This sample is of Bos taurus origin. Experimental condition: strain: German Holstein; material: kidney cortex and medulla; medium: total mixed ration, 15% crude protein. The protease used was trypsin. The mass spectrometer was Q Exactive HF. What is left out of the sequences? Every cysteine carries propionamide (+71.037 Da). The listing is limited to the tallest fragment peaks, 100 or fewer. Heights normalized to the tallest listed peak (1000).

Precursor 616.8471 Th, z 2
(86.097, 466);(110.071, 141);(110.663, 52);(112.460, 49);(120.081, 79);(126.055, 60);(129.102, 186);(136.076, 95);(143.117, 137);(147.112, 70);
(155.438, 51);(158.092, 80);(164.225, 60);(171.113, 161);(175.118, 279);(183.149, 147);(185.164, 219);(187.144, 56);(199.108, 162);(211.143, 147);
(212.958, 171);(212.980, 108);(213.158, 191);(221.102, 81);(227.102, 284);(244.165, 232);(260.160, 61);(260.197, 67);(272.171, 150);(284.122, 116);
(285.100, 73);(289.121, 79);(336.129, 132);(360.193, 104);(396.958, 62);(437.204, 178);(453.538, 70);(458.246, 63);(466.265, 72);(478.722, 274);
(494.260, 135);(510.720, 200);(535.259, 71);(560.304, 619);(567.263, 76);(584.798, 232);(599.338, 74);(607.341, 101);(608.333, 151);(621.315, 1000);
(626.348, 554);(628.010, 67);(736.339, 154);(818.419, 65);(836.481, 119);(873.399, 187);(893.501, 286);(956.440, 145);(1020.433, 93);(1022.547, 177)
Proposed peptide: IPEGPIPPSTPK - 99%
Modified residues: none; Mass error: -1.3 ppm; Cleavages seen: 8 of 11; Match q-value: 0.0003; Organism: Bos taurus; Measured neutral mass: 1231.680 Da
Fragment matches: 86.097 [imm(L/I)], 129.102 [y1-H2O], 147.112 [y1], 183.149 [a2], 211.143 [b2], 244.165 [y2], 284.122 [int PEG], 466.265 [a5], 494.260 [b5], 560.304 [y11++], 607.341 [b6], 608.333 [precursor-NH3++], 626.348 [y6], 836.481 [y8], 893.501 [y9], 1022.547 [y10]